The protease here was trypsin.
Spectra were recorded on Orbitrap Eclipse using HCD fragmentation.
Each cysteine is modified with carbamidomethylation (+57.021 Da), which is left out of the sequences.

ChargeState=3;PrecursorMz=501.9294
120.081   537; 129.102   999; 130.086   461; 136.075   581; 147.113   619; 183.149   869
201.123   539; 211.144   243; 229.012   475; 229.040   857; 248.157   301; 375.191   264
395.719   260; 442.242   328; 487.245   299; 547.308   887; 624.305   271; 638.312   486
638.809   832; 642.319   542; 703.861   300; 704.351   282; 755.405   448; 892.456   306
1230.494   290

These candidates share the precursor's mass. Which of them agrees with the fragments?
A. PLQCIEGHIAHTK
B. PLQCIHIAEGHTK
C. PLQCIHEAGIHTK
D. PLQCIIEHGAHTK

B (PLQCIHIAEGHTK). Ion matches (b and y): 5 for A, 9 for B, 7 for C and 5 for D.

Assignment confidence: 99%
Peak annotations: 147.113 y1+, 248.157 y2+, 442.242 y4+, 642.319 y6+, 755.405 y7+, 892.456 y8+, 703.861 y12++, 211.144 b2+, 375.191 b6++, 129.102 y1-H2O+, 130.086 y1-NH3+, 624.305 y6-H2O+, 638.312 y11-H2O++, 638.809 y11-NH3++, 183.149 a2+